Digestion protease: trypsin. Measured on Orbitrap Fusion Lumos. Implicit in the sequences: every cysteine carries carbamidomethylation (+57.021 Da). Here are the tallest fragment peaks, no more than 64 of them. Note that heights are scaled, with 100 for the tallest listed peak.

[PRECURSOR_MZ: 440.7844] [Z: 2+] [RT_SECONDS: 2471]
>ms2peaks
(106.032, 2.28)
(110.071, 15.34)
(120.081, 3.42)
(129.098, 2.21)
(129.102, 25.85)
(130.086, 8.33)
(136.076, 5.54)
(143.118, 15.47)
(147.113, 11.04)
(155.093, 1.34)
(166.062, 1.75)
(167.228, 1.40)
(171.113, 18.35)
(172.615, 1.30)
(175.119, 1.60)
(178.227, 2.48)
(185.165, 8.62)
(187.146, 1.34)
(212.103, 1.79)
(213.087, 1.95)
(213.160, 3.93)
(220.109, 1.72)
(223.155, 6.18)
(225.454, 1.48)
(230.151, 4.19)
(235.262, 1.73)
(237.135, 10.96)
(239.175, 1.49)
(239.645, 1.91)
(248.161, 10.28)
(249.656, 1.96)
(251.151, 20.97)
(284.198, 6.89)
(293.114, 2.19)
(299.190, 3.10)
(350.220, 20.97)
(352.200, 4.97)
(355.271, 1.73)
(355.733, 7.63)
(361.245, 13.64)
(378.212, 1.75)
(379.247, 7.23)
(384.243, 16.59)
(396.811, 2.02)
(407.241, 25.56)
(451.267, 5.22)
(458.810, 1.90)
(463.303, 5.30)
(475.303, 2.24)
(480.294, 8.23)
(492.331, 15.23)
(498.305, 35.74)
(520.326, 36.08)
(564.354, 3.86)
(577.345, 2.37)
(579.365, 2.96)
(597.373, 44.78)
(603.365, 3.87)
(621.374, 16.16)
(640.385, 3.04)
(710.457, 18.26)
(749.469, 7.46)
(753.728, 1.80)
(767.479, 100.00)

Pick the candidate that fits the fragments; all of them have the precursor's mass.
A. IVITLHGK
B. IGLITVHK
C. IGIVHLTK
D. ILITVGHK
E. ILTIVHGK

(C)

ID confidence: 99%
Fragment annotation: 110.071 immonium H; 129.102 y1-H2O+; 130.086 y1-NH3+; 143.118 a2+; 147.113 y1+; 171.113 b2+; 185.165 IV-CO internal; 213.160 IV internal; 223.155 HL-CO internal; 230.151 y2-H2O+; 237.135 VH internal; 248.161 y2+; 249.656 y4++; 251.151 HL internal; 284.198 b3+; 299.190 y5++; 350.220 IVH internal; 352.200 HLT internal; 355.733 y6++; 361.245 y3+; 384.243 y7++; 407.241 GIVH internal; 451.267 VHLT internal; 463.303 IVHL internal; 480.294 y4-H2O+; 492.331 a5+; 498.305 y4+; 520.326 b5+; 579.365 y5-H2O+; 597.373 y5+; 710.457 y6+; 749.469 y7-H2O+; 767.479 y7+